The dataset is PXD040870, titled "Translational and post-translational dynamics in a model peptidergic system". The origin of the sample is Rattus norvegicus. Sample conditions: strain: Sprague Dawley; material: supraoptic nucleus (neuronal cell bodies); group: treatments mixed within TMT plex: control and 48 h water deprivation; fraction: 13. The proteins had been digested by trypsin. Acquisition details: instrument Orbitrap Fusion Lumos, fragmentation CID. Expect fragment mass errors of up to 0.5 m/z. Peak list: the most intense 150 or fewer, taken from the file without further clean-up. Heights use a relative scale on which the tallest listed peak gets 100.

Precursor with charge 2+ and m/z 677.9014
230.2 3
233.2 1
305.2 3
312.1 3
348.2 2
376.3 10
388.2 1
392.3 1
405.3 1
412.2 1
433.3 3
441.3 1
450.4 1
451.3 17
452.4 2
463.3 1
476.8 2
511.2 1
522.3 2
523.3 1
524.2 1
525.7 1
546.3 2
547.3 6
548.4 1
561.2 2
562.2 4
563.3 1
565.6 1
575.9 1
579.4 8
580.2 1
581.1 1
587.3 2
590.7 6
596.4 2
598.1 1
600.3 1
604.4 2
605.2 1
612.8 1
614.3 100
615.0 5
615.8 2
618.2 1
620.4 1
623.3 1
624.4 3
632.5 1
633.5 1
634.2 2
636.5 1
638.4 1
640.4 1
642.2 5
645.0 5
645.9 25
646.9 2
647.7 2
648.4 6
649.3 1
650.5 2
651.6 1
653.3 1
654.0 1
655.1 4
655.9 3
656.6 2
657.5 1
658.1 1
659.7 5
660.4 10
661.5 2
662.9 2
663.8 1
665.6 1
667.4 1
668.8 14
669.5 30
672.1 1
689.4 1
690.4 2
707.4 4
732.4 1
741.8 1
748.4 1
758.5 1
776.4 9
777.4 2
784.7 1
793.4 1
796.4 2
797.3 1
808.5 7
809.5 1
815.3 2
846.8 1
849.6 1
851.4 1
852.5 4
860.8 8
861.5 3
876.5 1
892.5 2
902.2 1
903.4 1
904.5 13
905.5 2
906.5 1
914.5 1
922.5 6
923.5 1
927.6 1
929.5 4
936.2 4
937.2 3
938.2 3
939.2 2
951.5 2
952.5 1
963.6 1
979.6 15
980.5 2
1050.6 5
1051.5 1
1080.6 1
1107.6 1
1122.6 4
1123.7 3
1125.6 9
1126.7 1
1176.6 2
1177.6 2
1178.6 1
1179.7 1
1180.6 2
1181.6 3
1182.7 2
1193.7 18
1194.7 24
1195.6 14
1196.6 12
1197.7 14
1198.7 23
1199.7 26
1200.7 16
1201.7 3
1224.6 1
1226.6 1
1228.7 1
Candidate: (+304.21)-AGNTQQK(+304.21)
Est. probability: 0.99
Chemical formula: C45[13C]14H101N13[15N]4O18
Calculated monoisotopic mass: 1353.7862 Da
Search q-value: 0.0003
Protein match: Zinc finger FYVE-type containing 19 (Zfyve19, A0A8I6GL48)
Position in protein: 83-89
Organism: Rattus norvegicus
Order not fixed by the main ion series: none
Identified fragments:
451.3 y1
979.6 y6
668.8 parent-H2O^2
904.5 b6
376.3 b1
776.4 b5
579.4 y2
808.5 y4
648.4 b4
922.5 y5
547.3 b3
707.4 y3
433.3 b2
348.2 a1
980.5 y6 M+1
452.4 y1 M+1
777.4 b5 M+1
580.2 y2 M+1
649.3 b4 M+1
809.5 y4 M+1
923.5 y5 M+1
548.4 b3 M+1